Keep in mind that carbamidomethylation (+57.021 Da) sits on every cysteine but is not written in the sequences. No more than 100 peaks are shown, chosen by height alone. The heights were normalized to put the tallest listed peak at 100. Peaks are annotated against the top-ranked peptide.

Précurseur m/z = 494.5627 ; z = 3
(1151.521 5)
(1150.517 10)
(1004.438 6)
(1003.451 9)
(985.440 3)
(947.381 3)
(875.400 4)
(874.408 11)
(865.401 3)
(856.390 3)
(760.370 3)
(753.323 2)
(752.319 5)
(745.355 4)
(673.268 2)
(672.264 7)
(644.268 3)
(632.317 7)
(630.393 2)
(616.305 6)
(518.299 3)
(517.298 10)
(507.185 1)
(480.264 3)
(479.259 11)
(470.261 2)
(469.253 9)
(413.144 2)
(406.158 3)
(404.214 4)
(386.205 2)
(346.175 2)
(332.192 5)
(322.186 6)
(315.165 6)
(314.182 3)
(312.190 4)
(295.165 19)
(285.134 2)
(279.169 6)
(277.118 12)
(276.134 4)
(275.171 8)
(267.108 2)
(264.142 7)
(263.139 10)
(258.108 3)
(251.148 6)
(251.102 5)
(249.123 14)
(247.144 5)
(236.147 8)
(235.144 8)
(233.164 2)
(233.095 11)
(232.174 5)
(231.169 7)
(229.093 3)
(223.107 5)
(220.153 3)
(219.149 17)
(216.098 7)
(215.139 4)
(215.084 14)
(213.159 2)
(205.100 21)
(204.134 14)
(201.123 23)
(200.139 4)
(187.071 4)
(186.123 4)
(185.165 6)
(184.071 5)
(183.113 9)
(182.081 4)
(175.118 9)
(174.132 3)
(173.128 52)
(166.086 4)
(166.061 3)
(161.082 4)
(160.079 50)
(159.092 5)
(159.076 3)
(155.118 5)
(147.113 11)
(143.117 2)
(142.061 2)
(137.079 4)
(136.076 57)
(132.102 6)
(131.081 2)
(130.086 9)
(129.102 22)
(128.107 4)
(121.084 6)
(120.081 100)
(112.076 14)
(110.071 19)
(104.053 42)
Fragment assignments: 104.053 (imm M), 110.071 (imm H), 120.081 (imm F), 121.084 (imm F isotope), 129.102 (y1-H2O), 130.086 (y1-NH3), 147.113 (y1), 186.123 (y2-H2O), 204.134 (y2), 205.100 (a2), 215.084 (b2-H2O), 233.095 (b2), 314.182 (y3-H2O), 315.165 (y3-NH3), 332.192 (y3), 406.158 (int. FEE), 479.259 (y4), 480.264 (y4 isotope), 745.355 (y6), 856.390 (y7-H2O), 874.408 (y7), 985.440 (y8-H2O), 1003.451 (y8), 1150.517 (y9), 1151.521 (y9 isotope)
Best candidate: MTVFEEEHFQGK [0.99]
Mods: none
Formula: C66H96N16O21S
Error: +0.4 ppm
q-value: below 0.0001
Observed mass: 1480.666 Da
Order not shown by the fragments: M1-T2, E7-H8

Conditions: organism=Danio rerio. Recorded for this sample: material: whole larvae; time: 6 days post fertilization. Cleavage enzyme: trypsin. Spectra from Q Exactive.